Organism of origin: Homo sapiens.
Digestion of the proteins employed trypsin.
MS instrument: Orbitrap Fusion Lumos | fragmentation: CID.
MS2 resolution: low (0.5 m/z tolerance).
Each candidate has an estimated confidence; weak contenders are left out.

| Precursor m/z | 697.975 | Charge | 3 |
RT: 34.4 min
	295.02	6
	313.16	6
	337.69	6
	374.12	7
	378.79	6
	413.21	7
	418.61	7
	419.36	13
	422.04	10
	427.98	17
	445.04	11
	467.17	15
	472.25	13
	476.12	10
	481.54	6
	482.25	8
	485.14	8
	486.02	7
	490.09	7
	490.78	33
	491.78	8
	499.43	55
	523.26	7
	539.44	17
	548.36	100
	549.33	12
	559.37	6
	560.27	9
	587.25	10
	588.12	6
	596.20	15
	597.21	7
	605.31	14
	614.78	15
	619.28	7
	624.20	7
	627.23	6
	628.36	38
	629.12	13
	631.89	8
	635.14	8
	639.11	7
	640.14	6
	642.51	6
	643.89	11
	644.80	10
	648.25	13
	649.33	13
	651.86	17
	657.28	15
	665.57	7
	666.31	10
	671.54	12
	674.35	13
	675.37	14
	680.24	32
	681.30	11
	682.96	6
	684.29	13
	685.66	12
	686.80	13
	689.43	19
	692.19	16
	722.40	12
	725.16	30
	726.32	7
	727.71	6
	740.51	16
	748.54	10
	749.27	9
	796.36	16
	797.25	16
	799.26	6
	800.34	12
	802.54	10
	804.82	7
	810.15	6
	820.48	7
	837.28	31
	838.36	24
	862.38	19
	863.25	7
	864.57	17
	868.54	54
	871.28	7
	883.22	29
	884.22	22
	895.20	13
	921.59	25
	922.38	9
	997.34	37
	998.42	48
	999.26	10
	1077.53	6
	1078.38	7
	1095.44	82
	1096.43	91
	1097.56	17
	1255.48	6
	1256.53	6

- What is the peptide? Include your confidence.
  YSNK(tmt)DC(cam)PDSAEEYER
How sure: 0.99

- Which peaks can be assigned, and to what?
  - 419.36: b5++
- 467.17: y3
- 499.43: y8++ or b6++
- 548.36: y9++
- 596.20: y4
- 597.21: y4 isotope
- 605.31: b8++
- 614.78: y13+++
- 628.36: y10++
- 675.37: b10-H2O++
- 684.29: b10++
- 685.66: y11++
- 692.19: parent-H2O+++
- 722.40: b4
- 725.16: y5
- 726.32: y5 isotope
- 749.27: b11++
- 796.36: y6
- 837.28: b5
- 864.57: y12++
- 883.22: y7
- 895.20: b13++
- 921.59: y13++
- 997.34: b6
- 998.42: y8
- 999.26: y8 isotope
- 1095.44: y9
- 1255.48: y10

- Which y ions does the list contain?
  y3, y4, y5, y6, y7, y8, y9, y10, y11, y12 and y13.